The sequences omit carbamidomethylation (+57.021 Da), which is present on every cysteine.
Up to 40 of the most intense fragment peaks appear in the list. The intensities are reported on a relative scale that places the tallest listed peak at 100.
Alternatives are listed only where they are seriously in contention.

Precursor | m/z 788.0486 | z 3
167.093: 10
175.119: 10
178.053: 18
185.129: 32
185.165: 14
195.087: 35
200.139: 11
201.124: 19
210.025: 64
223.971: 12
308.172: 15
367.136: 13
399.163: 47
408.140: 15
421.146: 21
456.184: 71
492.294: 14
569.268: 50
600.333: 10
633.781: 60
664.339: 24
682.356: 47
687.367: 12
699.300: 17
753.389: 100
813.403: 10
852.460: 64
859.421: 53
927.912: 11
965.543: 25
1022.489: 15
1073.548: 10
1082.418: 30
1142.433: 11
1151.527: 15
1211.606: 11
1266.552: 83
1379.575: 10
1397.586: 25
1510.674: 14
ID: AIAKDTSGDYEDMLVALLGHGDA (0.99)
Modified residues: none
Chemical formula: C101H160N26O37S
Theoretical neutral mass: 2361.1158 Da
Matched intensity: 78%
Measured neutral mass: 2361.124 Da
What each peak is:
167.09 internal GH-CO
185.13 b2
195.09 internal GH
200.14 internal AK
308.17 internal LGH
367.14 internal GHGD
399.16 y4
408.14 internal DYE
456.18 y5
569.27 y6
600.33 b6
633.78 b12^2
664.34 y7-H2O
682.36 y7
687.37 b7
699.30 b13^2
753.39 y8
852.46 y9
859.42 b9
965.54 y10
1022.49 b10
1151.53 b11
1211.61 y12
1266.55 b12
1379.58 b13-H2O
1397.59 b13
1510.67 b14

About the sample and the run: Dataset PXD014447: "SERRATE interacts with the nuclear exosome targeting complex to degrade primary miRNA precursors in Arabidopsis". Origin (species): Arabidopsis thaliana. Protease for the digest: trypsin. Acquisition was done on Q Exactive.